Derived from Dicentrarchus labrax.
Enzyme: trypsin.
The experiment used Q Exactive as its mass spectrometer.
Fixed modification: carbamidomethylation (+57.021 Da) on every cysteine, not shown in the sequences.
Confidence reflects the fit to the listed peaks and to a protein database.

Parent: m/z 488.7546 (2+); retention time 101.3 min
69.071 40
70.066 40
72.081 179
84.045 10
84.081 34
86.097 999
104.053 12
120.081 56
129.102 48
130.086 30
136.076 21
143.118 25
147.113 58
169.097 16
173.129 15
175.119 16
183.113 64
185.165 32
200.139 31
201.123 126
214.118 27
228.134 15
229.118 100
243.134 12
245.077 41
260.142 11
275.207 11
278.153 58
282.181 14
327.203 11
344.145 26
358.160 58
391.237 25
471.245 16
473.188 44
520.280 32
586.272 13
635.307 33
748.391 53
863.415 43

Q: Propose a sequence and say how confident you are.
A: IDLDELMK
Match probability: 99%

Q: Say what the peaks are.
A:
86.097  imm L/I
201.123  a2
229.118  b2
358.160  LDE internal
278.153  y2
147.113  y1
748.391  y6
129.102  y1-H2O
473.188  DLDE internal
863.415  y7
245.077  DE internal
84.081  imm K-NH3
635.307  y5
520.280  y4
130.086  y1-NH3
344.145  DLD internal
391.237  y3
471.245  LDEL internal
586.272  b5
104.053  imm M
243.134  EL internal
260.142  y2-H2O
84.045  imm E-H2O

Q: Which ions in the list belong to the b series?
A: b2 and b5.

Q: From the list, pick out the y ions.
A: y1, y2, y3, y4, y5, y6 and y7.